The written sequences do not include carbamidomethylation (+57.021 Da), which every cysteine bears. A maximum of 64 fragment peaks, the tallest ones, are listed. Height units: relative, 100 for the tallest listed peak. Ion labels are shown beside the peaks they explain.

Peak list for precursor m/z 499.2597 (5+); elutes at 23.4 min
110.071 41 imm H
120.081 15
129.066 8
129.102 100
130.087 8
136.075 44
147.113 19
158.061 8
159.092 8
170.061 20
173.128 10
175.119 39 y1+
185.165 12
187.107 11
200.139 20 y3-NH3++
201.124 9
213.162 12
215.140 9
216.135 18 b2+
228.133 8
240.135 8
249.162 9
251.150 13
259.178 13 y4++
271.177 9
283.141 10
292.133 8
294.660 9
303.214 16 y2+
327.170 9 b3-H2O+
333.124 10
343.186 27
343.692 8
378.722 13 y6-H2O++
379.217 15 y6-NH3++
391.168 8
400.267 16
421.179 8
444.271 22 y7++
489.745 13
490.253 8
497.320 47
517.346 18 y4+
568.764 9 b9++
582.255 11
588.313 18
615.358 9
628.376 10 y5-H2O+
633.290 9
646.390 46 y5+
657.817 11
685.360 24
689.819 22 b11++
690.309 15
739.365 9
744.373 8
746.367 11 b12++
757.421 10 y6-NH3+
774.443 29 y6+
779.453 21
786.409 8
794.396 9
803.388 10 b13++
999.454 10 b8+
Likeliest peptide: SKEQM(+15.99)ELHHQNLNLQETLKR
How sure: almost certain, 99%
Next best: nothing close
Elemental formula: C104H174N34O35S
Monoisotopic mass: 2491.2602 Da
Precursor error: +0.8 ppm
Bond coverage: 11 of 19
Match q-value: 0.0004
Protein match: Oxidized low-density lipoprotein receptor 1 (OLR1, P78380)
Organism: Homo sapiens
Observed mass: 2491.262 Da

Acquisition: The sample originates from Homo sapiens. The sample: material: urine; method: Orbitrap Exploris 480, FAIMS 3 compensation voltages, 180 min gradient. Proteins were subjected to digestion with trypsin. Dissociation method: HCD.